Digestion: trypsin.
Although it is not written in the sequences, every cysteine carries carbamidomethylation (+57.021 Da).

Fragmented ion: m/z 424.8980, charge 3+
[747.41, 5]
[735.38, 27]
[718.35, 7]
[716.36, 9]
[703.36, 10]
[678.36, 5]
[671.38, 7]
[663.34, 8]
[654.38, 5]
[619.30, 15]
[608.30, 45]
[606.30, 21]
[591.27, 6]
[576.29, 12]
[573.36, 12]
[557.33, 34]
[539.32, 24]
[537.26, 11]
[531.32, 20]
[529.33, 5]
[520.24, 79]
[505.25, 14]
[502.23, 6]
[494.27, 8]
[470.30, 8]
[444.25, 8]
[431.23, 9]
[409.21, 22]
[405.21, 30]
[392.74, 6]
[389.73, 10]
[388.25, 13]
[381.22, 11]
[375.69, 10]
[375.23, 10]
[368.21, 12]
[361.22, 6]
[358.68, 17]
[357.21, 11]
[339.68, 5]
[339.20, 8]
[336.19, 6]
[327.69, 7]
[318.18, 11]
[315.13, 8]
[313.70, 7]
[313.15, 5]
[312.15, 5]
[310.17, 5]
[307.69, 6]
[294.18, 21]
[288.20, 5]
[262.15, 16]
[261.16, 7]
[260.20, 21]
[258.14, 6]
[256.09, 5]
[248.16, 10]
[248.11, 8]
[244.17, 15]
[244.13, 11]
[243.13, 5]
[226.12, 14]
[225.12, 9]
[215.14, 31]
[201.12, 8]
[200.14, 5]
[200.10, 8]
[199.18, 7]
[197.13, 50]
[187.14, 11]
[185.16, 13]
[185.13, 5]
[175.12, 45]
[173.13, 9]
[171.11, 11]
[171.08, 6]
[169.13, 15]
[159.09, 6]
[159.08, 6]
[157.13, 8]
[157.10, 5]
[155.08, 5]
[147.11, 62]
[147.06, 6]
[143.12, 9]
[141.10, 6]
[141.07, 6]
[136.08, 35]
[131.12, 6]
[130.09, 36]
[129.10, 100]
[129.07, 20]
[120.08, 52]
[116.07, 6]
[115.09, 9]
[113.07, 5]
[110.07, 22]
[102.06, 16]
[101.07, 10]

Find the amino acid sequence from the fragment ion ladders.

With m/z 424.8980 and charge 3+, the precursor has a neutral mass of 1271.672 Da.

y ladder, starting at 19.018 for water plus a proton, read from the C-terminus:
y1 147.11: +128.09 = K
y2 261.16: +114.05 = N
y3 318.18: +57.02 = G
y4 405.21: +87.03 = S
y5 520.24: +115.03 = D
y6 619.30: +99.06 = V
y7 716.36: +97.06 = P
Step from the last y ion to MH+: 556.32 = an unassigned stretch

b series, read from the N-terminus, beginning at a proton (1.007):
b2 244.13: +243.12 = tentatively D + K, or R + S, order unknown
b3 357.21: +113.08 = L/I
b4 470.30: +113.09 = L/I
b5 557.33: +87.03 = S
b6 654.38: +97.05 = P

Result: [243.12]LLSPVDSGNK, incomplete where a mass is shown. Any L could be I.

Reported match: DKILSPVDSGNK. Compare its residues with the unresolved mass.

- DK: calculated 243.122, observed 243.12
The peptide's calculated mass is 1271.672 Da.

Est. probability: 99%
Fragment assignments:
* 129.10 = y1-H2O
* 520.24 = y5
* 147.11 = y1
* 130.09 = y1-NH3
* 557.33 = b5
* 405.21 = y4
* 539.32 = b5-H2O
* 358.68 = y7 2+
* 619.30 = y6
* 226.12 = b2-H2O
* 318.18 = y3
* 244.13 = b2
* 357.21 = b3
* 716.36 = y7
* 470.30 = b4
* 339.20 = b3-H2O
* 261.16 = y2
* 327.69 = b6 2+
* 502.23 = y5-H2O
* 312.15 = PVD internal
* 529.33 = a5
* 654.38 = b6